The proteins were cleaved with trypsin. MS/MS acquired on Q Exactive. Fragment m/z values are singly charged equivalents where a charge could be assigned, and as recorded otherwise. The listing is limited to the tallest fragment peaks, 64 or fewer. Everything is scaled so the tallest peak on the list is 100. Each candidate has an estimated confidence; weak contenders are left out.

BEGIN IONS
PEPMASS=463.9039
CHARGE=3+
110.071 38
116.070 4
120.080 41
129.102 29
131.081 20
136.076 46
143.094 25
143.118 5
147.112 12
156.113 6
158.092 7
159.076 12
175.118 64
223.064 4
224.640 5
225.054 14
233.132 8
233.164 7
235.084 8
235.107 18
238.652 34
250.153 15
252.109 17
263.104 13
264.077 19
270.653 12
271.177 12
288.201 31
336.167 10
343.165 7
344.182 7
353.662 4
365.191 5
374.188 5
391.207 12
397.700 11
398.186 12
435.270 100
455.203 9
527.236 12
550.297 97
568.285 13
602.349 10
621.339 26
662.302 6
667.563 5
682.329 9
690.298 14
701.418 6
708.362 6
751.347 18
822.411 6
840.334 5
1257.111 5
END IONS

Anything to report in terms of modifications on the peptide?
Reportable modification: yes; oxidation on M1.

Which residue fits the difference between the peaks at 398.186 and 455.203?
With a residue mass of 57.021, glycine (G) matches the gap of 57.017.

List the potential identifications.
M[Oxidation]LHGIGGSADFLR - 99%

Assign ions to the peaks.
ion	m/z
y1+	175.12
y2+	288.20
y3+	435.27
y4+	550.30
y5+	621.34
y6+	708.36
y8+	822.41
b3+	398.19
b4+	455.20
b5+	568.29
b7+	682.33
y1-NH3+	158.09
y2-NH3+	271.18
y7-H2O++	374.19
b4-CH4SO+	391.21
b8-H2O+	751.35
a2+	233.13
internal SA-CO	131.08
internal SA	159.08
internal DF-CO	235.11
internal DF	263.10
internal HGIG	365.19
imm. H	110.07
imm. F	120.08